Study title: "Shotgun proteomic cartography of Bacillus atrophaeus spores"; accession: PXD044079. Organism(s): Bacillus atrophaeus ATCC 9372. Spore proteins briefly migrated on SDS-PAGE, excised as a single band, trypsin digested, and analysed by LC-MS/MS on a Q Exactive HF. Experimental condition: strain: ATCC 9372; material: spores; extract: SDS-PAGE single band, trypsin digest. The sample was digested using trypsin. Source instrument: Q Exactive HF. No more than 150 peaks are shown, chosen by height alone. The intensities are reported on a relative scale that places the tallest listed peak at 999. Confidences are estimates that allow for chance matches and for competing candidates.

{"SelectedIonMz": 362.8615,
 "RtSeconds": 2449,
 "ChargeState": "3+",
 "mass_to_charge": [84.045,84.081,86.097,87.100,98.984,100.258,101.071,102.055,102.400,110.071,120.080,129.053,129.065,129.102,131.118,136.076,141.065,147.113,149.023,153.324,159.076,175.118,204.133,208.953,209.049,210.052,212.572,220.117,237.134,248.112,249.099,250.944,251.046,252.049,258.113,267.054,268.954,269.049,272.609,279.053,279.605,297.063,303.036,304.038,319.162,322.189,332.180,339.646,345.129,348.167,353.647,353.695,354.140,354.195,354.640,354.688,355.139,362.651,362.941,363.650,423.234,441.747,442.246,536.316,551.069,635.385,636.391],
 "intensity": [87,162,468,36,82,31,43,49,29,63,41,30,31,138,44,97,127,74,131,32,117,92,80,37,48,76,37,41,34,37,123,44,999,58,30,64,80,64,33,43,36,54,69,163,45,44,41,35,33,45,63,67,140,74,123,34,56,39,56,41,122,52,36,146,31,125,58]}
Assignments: 175.118: y1, 322.189: y2, 423.234: y3, 536.316: y4, 635.385: y5, 441.747: y7-18^2+, 159.076: a2, 84.045: E-18 immonium, 86.097: L/I immonium, 101.071: Q immonium, 102.055: E immonium, 110.071: H immonium, 120.080: F immonium, 87.100: L/I immonium M+1, 442.246: y7-18^2+ M+1, 636.391: y5 M+1
Match: GEQHVITFR - 99%
Chemical formula: C48H75N15O14
Calculated monoisotopic mass: 1085.5618 Da
Matched intensity: 27%
Backbone bonds with an ion: 5 of 8
Taxon: Bacillus atrophaeus
Residues whose order the peaks leave open: G1-H4